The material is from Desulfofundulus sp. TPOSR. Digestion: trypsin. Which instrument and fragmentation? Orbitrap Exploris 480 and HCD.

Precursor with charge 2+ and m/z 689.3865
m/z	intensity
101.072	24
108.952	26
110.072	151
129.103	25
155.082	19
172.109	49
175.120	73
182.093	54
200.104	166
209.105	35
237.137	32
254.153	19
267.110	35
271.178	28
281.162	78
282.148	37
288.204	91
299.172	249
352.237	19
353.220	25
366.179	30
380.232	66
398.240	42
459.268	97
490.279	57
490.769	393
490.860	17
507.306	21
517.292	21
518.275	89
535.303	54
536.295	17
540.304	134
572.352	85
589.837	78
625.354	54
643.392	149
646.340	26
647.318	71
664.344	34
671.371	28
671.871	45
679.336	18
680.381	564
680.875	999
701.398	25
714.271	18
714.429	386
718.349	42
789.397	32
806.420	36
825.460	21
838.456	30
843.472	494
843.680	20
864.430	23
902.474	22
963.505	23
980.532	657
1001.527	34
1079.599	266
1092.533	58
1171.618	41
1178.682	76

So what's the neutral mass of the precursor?
The neutral mass is 1376.758 Da, from (m/z − 1.00728) × 2.

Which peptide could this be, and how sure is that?
QAVVHEAALGQVR (99%)

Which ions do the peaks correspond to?
680.875,prec-NH3 2+
980.532,y9
680.381,prec-H2O 2+
843.472,y8
490.769,y9 2+
714.429,y7
1079.599,y10
299.172,b3
200.104,b2
110.072,immonium H
643.392,y6
540.304,y10 2+
459.268,y4
518.275,b5-NH3
572.352,y5
281.162,b3-H2O
589.837,y11 2+
175.120,y1
647.318,b6-NH3
380.232,b4-H2O
535.303,b5
182.093,b2-H2O
625.354,y12 2+
172.109,a2
718.349,b7-NH3
398.240,b4
282.148,b3-NH3
806.420,b8
267.110,internal-HE
664.344,b6
789.397,b8-NH3
237.137,internal-VH
366.179,internal-VHE
271.178,a3
101.072,a1
963.505,y9-NH3
902.474,b9-NH3
517.292,b5-H2O
507.306,a5
825.460,y8-H2O
Probable second peptide in the scan: HAGLYHGAAVDIR, charge 2, m/z 690.37; its peaks: b2 209.105, y2 288.204, b6 679.336, y7 701.398, y8 838.456, y9 1001.527, b11 1092.533